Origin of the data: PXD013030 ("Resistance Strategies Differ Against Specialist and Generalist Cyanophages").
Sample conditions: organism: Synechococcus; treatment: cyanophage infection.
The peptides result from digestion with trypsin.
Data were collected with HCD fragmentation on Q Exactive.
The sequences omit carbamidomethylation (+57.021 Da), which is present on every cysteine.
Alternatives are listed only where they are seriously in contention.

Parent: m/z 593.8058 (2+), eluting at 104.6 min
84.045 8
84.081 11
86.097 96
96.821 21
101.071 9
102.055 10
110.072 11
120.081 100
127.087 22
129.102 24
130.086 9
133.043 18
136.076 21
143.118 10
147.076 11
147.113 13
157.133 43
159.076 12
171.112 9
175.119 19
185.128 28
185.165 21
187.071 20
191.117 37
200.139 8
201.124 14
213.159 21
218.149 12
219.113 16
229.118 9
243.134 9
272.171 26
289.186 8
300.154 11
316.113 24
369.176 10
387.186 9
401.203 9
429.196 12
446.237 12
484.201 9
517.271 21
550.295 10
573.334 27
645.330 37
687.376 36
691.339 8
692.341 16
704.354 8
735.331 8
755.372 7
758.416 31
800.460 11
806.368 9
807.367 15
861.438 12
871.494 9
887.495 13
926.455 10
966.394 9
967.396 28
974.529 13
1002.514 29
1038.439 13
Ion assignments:
175.119  y1 +R
446.237  y4 +AAQ(+0.98)
517.271  y5 +A
645.330  y6 +Q
758.416  y7 +L
871.494  y8 +L
187.071  b2 +AD
316.113  b3 +E
429.196  b4 +L
159.076  a2
401.203  a4
84.045  E-H2O immonium
86.097  L/I immonium
101.071  Q immonium
102.055  E immonium
Peptide matches:
1) ADELLQAAAQ(+0.98)R: probable, 95%
Mods: deamidation on Q10
Error: -1.6 ppm
Observed mass: 1185.597 Da
Order taken from the database: A1-D2, A8-Q10